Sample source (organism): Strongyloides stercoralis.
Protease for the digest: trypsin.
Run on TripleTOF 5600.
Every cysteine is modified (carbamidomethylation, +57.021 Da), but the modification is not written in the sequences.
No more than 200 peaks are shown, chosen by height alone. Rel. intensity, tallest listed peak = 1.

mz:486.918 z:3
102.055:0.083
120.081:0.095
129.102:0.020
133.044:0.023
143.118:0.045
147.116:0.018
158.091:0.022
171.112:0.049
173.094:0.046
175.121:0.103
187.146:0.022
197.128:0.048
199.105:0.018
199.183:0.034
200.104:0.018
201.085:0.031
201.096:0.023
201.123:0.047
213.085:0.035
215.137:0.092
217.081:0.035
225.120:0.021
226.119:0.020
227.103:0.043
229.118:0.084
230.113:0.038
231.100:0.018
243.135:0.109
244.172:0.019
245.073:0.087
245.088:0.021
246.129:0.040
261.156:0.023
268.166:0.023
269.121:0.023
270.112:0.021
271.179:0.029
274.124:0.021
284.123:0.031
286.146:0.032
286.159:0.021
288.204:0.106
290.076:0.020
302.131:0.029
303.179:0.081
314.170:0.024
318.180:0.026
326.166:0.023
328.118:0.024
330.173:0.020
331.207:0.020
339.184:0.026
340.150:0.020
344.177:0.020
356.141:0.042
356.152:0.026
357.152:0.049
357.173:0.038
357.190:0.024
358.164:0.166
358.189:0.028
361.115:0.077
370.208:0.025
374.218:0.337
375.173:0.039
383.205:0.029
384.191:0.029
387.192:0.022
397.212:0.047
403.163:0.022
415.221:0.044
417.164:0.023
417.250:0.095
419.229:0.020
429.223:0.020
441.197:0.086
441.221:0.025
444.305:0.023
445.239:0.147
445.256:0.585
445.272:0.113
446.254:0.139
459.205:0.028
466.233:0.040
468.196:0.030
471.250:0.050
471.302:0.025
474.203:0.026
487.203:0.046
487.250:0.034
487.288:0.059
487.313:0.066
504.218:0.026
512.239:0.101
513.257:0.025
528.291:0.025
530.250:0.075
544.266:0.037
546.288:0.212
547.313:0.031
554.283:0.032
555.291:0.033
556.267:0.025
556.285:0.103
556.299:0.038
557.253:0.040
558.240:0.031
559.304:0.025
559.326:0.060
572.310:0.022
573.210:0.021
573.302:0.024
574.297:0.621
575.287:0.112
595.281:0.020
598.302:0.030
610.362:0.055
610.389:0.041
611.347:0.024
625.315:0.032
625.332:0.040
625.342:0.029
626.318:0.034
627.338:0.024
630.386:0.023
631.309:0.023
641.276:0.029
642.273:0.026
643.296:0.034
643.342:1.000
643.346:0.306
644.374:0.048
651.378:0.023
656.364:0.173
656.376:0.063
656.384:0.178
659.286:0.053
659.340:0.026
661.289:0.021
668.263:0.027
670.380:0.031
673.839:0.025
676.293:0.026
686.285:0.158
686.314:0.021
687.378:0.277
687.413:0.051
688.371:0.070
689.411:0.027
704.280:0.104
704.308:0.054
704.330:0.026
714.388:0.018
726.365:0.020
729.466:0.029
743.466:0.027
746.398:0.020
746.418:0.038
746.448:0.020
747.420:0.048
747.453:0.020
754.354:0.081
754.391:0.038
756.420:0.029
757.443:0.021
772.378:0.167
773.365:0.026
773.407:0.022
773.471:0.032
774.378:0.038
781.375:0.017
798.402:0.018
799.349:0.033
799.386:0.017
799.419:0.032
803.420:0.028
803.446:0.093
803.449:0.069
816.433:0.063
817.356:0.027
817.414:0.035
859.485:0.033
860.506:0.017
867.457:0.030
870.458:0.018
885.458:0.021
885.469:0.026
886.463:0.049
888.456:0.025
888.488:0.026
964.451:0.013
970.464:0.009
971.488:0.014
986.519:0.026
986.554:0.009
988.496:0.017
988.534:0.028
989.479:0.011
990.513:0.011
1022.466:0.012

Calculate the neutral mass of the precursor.
Result 1457.732 Da; calc: (m/z − 1.00728) × 3.

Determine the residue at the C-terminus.
Arginine (R).

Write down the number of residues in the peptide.
Number of residues: 13.

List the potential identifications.
IDELTAELEAAQR [0.99]

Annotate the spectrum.
- 102.055: imm(E)
- 158.091: y1-NH3
- 173.094: int. TA
- 175.121: y1
- 200.104: int. AQ
- 201.123: a2
- 229.118: b2
- 243.135: int. EL
- 286.159: y2-NH3
- 303.179: y2
- 330.173: a3
- 340.150: b3-H2O
- 357.190: y3-NH3
- 358.164: b3
- 374.218: y3
- 415.221: int. ELTA
- 445.256: y4
- 471.250: b4
- 554.283: b5-H2O
- 556.285: y5-H2O
- 574.297: y5
- 625.315: b6-H2O
- 643.342: b6
- 687.378: y6
- 754.354: b7-H2O
- 772.378: b7
- 798.402: y7-H2O
- 799.386: y7-NH3
- 816.433: y7
- 867.457: b8-H2O
- 885.469: b8
- 971.488: y9-NH3
- 988.496: y9

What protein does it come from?
Paramyosin (A0A0K0DSA2), residues 418 to 430 (other genes whose proteins hold it: 1).

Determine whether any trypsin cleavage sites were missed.
Count: 0.

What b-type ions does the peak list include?
b2, b3, b4, b6, b7 and b8.